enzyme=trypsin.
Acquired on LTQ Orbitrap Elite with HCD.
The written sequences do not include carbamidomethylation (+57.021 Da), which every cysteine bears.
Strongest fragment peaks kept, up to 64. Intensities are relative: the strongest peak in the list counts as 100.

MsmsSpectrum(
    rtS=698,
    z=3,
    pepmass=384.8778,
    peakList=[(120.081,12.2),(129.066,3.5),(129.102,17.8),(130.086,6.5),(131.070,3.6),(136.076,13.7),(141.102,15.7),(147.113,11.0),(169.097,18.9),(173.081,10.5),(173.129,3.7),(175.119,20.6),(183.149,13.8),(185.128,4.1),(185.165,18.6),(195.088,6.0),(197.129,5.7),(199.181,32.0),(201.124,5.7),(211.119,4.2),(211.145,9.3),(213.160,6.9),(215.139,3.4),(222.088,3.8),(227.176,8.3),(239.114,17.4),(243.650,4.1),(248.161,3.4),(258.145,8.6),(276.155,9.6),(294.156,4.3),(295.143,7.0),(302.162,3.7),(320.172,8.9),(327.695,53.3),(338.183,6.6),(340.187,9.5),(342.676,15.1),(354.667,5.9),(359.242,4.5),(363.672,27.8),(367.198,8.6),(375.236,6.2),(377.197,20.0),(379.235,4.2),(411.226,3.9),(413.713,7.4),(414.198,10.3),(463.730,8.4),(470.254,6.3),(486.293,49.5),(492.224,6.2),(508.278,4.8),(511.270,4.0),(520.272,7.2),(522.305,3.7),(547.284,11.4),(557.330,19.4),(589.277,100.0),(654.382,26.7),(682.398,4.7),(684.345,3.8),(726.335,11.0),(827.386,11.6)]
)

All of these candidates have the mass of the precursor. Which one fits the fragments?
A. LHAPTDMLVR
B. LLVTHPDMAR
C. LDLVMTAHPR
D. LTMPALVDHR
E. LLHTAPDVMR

Select B (LLVTHPDMAR). b and y ions matched in the spectrum: 2 for A, 12 for B, 2 for C, 3 for D and 4 for E.

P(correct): 0.99
Peak identities: 589.277: y5; 199.181: a2; 363.672: y6²⁺; 175.119: y1; 377.197: y3; 827.386: y7; 726.335: y6; 414.198: y7²⁺; 320.172: internal-VTH-H2O; 463.730: y8²⁺; 227.176: b2; 520.272: y9²⁺; 295.143: y5²⁺; 338.183: internal-VTH; 492.224: y4; 354.667: y6-H2O²⁺; 511.270: y9-H2O²⁺